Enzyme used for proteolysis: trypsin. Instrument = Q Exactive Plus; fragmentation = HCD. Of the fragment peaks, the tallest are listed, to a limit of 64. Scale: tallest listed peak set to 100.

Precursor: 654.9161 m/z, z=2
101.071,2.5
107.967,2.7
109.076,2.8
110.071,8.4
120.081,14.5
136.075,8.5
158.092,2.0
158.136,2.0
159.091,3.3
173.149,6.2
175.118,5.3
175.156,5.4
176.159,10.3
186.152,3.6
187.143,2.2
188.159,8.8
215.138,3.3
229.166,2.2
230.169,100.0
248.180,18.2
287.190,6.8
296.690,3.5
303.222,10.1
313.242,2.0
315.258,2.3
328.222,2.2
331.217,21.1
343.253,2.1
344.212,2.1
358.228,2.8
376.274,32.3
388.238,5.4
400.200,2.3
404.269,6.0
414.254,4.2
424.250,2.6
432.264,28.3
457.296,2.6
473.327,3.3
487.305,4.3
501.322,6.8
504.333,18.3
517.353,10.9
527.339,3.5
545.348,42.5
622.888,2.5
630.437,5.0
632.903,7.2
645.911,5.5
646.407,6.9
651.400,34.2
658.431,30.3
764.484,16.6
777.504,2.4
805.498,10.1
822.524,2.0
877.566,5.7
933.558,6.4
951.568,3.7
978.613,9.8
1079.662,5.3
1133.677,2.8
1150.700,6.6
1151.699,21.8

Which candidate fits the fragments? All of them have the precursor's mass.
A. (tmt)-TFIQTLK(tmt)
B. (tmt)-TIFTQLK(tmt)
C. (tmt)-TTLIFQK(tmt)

Best fit: C

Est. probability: 99%
Assigned peaks: {"101.071": "Imm-Q", "120.081": "Imm-F", "187.143": "internal TL-CO", "215.138": "internal TL", "230.169": "cleaved tag", "303.222": "a1+", "328.222": "internal TLI", "331.217": "b1+", "376.274": "y1+", "404.269": "a2+", "414.254": "b2-H2O+", "432.264": "b2+", "487.305": "y2-NH3+", "504.333": "y2+", "517.353": "a3+", "527.339": "b3-H2O+", "545.348": "b3+", "630.437": "a4+", "645.911": "precursor-H2O++", "646.407": "precursor-NH3++", "651.400": "y3+", "658.431": "b4+", "764.484": "y4+", "777.504": "a5+", "805.498": "b5+", "877.566": "y5+", "933.558": "b6+", "978.613": "y6+"}